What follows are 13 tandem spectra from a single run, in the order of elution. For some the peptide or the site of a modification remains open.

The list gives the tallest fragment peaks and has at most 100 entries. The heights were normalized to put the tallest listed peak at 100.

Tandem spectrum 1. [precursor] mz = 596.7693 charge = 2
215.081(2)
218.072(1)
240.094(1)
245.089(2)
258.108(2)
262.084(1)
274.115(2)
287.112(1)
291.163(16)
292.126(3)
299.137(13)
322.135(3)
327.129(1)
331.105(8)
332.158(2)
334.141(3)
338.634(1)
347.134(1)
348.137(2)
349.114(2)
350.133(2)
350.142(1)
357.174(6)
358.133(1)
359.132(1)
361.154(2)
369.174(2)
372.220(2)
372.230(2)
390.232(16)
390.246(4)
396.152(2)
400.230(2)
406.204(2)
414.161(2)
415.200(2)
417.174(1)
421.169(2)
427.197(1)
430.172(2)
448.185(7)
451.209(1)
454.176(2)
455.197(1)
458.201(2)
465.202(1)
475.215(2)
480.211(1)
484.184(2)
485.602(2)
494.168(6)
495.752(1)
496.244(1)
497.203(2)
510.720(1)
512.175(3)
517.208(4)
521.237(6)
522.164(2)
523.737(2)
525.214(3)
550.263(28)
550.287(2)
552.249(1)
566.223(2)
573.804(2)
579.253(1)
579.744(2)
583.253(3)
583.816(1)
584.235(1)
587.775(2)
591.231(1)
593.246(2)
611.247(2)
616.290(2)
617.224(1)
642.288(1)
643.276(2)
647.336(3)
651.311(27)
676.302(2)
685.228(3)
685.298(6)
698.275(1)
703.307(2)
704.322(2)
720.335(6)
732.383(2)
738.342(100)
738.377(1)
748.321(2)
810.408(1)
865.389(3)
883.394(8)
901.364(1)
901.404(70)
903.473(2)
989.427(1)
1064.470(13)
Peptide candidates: {"GAYYSTC(+57.02)VSGK": "almost certain"}
Theoretical neutral mass: 1191.5230 Da
Precursor neutral mass: 1191.524 Da
Fragment matches:
291.163	y3+
390.232	y4+
550.263	y5+
651.311	y6+
738.342	y7+
901.404	y8+
451.209	y8++
1064.470	y9+
292.126	b3+
455.197	b4+
643.276	b6+
372.220	y4-H2O+
720.335	y7-H2O+
883.394	y8-H2O+
523.737	y9-H2O++
274.115	b3-H2O+
427.197	a4+
262.084	int(TC(+57.02))
331.105	int(STC(+57.02)-H2O)
349.114	int(STC(+57.02))
361.154	int(TC(+57.02)V)
396.152	int(YYS-H2O)
414.161	int(YYS)
448.185	int(STC(+57.02)V)
512.175	int(YSTC(+57.02))

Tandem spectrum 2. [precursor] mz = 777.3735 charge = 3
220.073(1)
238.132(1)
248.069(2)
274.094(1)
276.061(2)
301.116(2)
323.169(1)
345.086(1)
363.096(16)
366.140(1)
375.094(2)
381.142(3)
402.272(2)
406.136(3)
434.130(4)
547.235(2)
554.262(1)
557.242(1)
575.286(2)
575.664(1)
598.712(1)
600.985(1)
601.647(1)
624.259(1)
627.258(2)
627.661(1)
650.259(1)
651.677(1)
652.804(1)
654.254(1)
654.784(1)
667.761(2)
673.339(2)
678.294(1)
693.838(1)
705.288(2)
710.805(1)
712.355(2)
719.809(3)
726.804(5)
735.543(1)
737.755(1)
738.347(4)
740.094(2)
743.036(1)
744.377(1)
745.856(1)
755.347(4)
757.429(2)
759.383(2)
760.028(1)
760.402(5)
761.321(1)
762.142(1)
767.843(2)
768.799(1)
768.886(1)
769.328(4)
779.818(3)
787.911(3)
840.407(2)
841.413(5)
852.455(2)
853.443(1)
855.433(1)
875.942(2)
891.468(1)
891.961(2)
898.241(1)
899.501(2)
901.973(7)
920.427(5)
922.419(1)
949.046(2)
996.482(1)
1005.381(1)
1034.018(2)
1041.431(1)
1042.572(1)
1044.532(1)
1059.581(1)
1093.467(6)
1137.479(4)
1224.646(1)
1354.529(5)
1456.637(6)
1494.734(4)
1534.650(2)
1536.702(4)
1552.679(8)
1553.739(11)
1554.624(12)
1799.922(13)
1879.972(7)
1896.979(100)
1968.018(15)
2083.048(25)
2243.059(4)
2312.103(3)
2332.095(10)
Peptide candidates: {"SC(+57.02)DAPPQVNHATIVQHYQHK": "almost certain"}
Theoretical neutral mass: 2329.1022 Da
Protein: Complement factor H (LOC106599177, A0A1S3R0V0)
Location: 88-107
Precursor neutral mass: 2329.099 Da
Fragment matches:
575.286	y4+
712.355	y5+
840.407	y6+
1224.646	y10+
787.911	y13++
1799.922	y15+
1896.979	y16+
1968.018	y17+
2083.048	y18+
2243.059	y19+
248.069	b2+
363.096	b3+
434.130	b4+
745.856	b14++
891.468	y15-H2O++
891.961	y15-NH3++
1879.972	y16-NH3+
345.086	b3-H2O+
220.073	a2+
406.136	a4+
323.169	int(PPQ)
557.242	int(QHYQ)
673.339	int(PPQVNH)

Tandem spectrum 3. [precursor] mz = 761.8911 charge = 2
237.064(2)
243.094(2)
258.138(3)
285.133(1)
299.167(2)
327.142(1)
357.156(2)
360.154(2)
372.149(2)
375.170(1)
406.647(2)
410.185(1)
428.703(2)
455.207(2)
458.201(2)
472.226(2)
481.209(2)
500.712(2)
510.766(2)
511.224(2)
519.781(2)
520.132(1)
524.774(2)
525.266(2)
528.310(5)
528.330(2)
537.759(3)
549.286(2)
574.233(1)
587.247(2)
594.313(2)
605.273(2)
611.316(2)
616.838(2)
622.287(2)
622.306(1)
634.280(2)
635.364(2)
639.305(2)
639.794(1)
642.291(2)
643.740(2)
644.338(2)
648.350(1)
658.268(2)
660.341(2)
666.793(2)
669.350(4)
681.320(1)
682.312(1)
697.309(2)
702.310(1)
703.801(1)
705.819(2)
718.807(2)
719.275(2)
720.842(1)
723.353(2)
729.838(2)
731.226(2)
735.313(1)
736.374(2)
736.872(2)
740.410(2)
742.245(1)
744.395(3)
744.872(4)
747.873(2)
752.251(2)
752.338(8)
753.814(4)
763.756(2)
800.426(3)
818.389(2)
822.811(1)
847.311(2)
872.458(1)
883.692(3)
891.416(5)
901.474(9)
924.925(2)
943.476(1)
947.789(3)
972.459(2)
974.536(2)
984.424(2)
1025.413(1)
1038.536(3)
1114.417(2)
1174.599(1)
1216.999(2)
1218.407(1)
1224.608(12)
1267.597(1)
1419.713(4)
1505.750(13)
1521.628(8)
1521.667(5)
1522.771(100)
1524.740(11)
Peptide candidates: {"NALWHTGNTPGQVK": "highly likely"}
Theoretical neutral mass: 1521.7688 Da
Precursor neutral mass: 1521.768 Da
Fragment matches:
528.310	y5+
800.426	y8+
901.474	y9+
1038.536	y10+
1224.608	y11+
669.350	y12++
299.167	b3+
622.306	b5+
723.353	b6+
639.305	b12++
510.766	y10-H2O++
660.341	y12-H2O++
605.273	b5-NH3+
537.759	b10-H2O++
594.313	a5+
1522.771	precursor+

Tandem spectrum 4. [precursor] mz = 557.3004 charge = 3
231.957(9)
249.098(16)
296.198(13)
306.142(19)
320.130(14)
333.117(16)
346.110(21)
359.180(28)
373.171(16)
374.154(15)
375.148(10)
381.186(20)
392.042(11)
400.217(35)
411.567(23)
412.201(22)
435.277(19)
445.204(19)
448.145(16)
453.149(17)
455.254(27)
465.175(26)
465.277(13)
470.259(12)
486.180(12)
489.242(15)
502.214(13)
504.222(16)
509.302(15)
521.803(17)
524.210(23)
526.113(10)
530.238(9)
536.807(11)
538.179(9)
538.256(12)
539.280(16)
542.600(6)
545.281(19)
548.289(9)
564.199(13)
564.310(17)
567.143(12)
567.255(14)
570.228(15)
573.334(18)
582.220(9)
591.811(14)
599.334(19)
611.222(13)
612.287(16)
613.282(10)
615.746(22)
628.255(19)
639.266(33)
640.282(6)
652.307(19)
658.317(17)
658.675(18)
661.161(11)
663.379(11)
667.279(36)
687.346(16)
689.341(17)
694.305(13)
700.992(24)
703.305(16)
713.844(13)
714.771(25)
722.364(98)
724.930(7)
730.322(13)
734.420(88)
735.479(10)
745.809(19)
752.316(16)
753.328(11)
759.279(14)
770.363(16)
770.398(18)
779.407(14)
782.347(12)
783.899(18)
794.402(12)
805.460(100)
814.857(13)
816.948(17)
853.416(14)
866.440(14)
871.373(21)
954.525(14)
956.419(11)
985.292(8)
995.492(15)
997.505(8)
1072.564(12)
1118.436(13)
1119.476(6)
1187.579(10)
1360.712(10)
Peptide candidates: {"LLKEDEHAAVFLER": "almost certain"}
Theoretical neutral mass: 1668.8835 Da
Protein: ferroxidase (CP, A0A674AY10)
Location: 76-89
Precursor neutral mass: 1668.879 Da
Fragment matches:
564.310	y4+
663.379	y5+
734.420	y6+
805.460	y7+
658.317	y11++
722.364	y12++
599.334	b5+
400.217	y3-NH3+
713.844	y12-NH3++
770.398	y13-NH3++
545.281	b10-NH3++
373.171	int(KED)
502.214	int(KEDE)

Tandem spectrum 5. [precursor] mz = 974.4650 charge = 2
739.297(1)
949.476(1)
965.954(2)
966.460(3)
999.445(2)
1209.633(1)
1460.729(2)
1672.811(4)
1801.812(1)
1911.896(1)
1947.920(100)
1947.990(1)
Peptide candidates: {"SSTPDNHFLSTAC(+57.02)NVAVK": "highly likely"}
Theoretical neutral mass: 1946.9156 Da
Precursor neutral mass: 1946.915 Da
Fragment matches:
949.476	y9+
1209.633	y11+
1460.729	y13+
1672.811	y15+
739.297	b7+
999.445	b9+
1801.812	b17+
965.954	precursor-NH3++
1947.920	precursor+
966.460	precursor-NH3++ M+1

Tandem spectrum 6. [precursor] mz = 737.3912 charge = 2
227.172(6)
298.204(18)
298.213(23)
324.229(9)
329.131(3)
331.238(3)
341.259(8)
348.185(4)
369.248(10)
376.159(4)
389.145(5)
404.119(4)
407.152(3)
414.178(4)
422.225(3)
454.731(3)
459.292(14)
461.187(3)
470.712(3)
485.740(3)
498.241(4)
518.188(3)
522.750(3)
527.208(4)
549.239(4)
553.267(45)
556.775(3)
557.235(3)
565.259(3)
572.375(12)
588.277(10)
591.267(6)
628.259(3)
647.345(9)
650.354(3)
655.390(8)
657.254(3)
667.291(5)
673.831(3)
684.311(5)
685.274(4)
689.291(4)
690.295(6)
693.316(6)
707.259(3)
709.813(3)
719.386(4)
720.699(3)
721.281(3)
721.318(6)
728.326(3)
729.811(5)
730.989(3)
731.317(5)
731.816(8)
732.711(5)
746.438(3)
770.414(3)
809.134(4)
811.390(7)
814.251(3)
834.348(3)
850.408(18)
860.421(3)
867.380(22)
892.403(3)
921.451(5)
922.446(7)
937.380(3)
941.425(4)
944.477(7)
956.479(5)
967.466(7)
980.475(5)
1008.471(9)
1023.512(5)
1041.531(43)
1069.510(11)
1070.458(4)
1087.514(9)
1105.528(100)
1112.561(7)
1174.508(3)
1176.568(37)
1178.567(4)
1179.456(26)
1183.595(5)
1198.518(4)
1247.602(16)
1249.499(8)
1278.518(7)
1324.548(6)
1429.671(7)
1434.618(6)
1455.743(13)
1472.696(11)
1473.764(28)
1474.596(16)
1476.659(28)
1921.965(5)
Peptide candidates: {"ILAAPSSDALNVM(+15.99)R": "highly likely"}
Theoretical neutral mass: 1472.7657 Da
Precursor neutral mass: 1472.768 Da
Fragment matches:
719.386	y6+
921.451	y8+
1008.471	y9+
1105.528	y10+
553.267	y10++
1176.568	y11+
1247.602	y12+
227.172	b2+
298.213	b3+
369.248	b4+
655.390	y6-CH4SO+
770.414	y7-CH4SO+
944.477	y9-CH4SO+
1041.531	y10-CH4SO+
1087.514	y10-H2O+
1112.561	y11-CH4SO+
1473.764	precursor+

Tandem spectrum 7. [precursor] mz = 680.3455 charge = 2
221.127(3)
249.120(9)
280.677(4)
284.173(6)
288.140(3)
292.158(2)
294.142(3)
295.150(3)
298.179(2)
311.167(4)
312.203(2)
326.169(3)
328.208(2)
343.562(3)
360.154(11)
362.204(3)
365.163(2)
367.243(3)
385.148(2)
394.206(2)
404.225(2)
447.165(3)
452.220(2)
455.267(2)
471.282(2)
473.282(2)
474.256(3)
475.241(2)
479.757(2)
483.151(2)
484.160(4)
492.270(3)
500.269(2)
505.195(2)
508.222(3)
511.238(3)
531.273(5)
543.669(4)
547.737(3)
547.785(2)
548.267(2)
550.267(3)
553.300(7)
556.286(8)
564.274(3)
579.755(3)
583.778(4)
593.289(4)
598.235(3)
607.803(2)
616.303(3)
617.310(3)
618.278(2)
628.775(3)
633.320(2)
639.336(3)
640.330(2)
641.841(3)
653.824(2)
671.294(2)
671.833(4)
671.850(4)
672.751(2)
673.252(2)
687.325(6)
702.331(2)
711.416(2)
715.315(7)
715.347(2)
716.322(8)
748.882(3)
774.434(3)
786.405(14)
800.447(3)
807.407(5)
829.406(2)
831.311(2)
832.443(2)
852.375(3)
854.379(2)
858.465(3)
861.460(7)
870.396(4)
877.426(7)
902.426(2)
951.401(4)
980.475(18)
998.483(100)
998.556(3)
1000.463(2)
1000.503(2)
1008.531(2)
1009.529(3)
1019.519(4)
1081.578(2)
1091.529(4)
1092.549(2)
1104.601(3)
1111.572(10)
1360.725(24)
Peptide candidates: {"TFLPDFFAHHK": "almost certain"}
Theoretical neutral mass: 1358.6772 Da
Precursor neutral mass: 1358.676 Da
Fragment matches:
284.173	y2+
492.270	y4+
639.336	y5+
786.405	y6+
998.483	y8+
1111.572	y9+
556.286	y9++
249.120	b2+
362.204	b3+
474.256	y4-H2O+
475.241	y4-NH3+
980.475	y8-H2O+
547.785	y9-NH3++
221.127	a2+
671.833	precursor-NH3++
326.169	int(LPD)
360.154	int(PDF)
715.315	int(PDFFAH)

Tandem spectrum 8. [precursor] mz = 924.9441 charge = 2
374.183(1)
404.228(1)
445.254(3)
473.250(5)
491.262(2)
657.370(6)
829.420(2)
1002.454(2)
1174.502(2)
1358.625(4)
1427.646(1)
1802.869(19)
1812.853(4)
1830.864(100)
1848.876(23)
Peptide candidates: {"LNESNLTGESEGWREK": "about even"}
Precursor neutral mass: 1847.874 Da
Fragment matches:
829.420	b8+
1174.502	b11+
1002.454	y8-H2O+
1848.876	precursor+

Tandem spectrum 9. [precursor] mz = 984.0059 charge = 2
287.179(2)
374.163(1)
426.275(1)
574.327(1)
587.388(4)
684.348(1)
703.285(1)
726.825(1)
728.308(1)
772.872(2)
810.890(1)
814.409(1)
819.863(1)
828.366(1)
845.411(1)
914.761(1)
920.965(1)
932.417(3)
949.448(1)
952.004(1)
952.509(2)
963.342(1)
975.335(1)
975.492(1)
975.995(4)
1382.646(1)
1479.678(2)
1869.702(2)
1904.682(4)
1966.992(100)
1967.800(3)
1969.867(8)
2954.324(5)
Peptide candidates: {"KVFLVNDIM(+15.99)C(+57.02)ASPESLK": "about even"}
Precursor neutral mass: 1965.997 Da
Fragment matches:
1479.678	y13+
587.388	b5+
810.890	b14++
845.411	b15-H2O++
952.004	precursor-CH4SO++
975.492	precursor-NH3++
1966.992	precursor+
952.509	precursor-CH4SO++ M+1

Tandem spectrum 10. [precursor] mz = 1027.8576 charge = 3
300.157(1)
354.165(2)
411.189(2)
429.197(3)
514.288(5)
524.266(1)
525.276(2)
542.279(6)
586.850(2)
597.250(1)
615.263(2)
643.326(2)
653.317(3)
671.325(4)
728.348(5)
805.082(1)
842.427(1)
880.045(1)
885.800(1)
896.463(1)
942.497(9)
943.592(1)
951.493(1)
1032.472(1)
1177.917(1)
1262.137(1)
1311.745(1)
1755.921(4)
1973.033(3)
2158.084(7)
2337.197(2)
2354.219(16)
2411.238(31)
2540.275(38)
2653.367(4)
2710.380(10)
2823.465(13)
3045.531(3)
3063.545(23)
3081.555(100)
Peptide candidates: {"EELGIEGPVNAAFVC(+57.02)ADHHIVHIIQGQK": "highly likely"}
Theoretical neutral mass: 3080.5502 Da
Protein: Hemopexin (hpxb, A0A674EBN8)
Location: 345-372
Precursor neutral mass: 3080.551 Da
Fragment matches:
586.850	y10++
951.493	y16++
1973.033	y17+
2158.084	y19+
2354.219	y21+
2411.238	y22+
2540.275	y23+
2653.367	y24+
2710.380	y25+
2823.465	y26+
429.197	b4+
542.279	b5+
671.325	b6+
728.348	b7+
942.497	y16-H2O++
2337.197	y21-NH3+
1262.137	y23-NH3++
354.165	b3-H2O+
411.189	b4-H2O+
524.266	b5-H2O+
653.317	b6-H2O+
514.288	a5+
643.326	a6+
3081.555	precursor+
300.157	int(ELG)

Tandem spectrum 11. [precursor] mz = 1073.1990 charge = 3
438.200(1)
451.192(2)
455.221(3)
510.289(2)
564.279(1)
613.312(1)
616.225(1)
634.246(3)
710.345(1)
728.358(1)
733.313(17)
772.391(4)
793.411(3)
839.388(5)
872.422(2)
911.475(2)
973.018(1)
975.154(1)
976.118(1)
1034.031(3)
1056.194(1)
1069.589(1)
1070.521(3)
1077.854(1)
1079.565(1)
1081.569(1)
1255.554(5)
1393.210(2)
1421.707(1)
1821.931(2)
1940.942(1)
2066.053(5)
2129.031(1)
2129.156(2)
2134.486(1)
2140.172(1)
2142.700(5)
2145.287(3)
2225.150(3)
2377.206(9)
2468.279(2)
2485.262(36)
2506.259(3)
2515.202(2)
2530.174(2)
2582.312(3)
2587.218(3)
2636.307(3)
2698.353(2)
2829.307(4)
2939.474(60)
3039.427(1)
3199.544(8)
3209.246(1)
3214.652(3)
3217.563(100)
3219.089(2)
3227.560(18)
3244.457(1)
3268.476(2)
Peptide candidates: {"YDPGSNVPYEIENGVVWLTYKPADYSLK": "highly likely"}
Theoretical neutral mass: 3216.5655 Da
Precursor neutral mass: 3216.575 Da
Fragment matches:
510.289	y4+
793.411	y7+
2225.150	y19+
2485.262	y21+
2698.353	y23+
1393.210	y24++
1421.707	y25++
2939.474	y26+
634.246	b6+
733.313	b7+
2468.279	y21-NH3+
616.225	b6-H2O+
3217.563	precursor+
455.221	int(PGSNV)
564.279	int(WLTY)

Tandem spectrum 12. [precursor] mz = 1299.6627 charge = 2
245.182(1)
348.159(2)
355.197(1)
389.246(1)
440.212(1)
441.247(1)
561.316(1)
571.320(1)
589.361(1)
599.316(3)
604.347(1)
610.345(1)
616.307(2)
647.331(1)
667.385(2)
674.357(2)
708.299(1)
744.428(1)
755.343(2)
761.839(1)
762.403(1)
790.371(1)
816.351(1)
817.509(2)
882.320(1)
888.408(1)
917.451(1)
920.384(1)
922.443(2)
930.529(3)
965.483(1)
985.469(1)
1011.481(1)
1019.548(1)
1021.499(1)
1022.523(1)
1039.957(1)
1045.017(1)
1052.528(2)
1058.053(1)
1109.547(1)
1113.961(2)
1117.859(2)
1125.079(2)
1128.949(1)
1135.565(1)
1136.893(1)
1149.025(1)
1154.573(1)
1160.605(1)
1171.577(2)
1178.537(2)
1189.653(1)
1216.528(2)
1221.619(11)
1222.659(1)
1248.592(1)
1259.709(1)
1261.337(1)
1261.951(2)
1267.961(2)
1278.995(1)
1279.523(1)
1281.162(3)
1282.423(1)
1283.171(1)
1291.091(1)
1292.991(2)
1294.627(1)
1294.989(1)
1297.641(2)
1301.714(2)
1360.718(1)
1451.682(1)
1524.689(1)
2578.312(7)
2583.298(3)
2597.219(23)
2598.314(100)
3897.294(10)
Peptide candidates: {"GLEWIAFISTASTPISYSQSVQGR": "about even"}
Precursor neutral mass: 2597.311 Da
Fragment matches:
674.357	y6+
1011.481	y9+
1221.619	y11+
599.316	b5+
571.320	a5+
2598.314	precursor+

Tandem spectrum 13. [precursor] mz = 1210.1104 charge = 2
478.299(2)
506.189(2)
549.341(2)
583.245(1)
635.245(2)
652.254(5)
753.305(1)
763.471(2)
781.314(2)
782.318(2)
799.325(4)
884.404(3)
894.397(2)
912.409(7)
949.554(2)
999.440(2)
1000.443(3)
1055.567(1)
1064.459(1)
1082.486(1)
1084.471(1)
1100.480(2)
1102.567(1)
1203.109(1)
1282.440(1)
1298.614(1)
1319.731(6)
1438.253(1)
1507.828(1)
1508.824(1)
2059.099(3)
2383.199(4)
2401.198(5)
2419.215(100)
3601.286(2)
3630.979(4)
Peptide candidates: {"TDGSYGAFLSTPSSVWLTAFIAK": "highly likely"}
Theoretical neutral mass: 2418.2107 Da
Precursor neutral mass: 2418.206 Da
Fragment matches:
478.299	y4+
549.341	y5+
763.471	y7+
949.554	y8+
1319.731	y12+
1507.828	y14+
2059.099	y19+
652.254	b7+
799.325	b8+
912.409	b9+
999.440	b10+
1100.480	b11+
506.189	b5-H2O+
781.314	b8-H2O+
894.397	b9-H2O+
1082.486	b11-H2O+
2419.215	precursor+
1508.824	y14+ M+1

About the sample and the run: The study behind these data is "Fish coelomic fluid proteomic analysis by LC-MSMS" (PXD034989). The sample was digested using trypsin. Spectrometer: timsTOF Pro.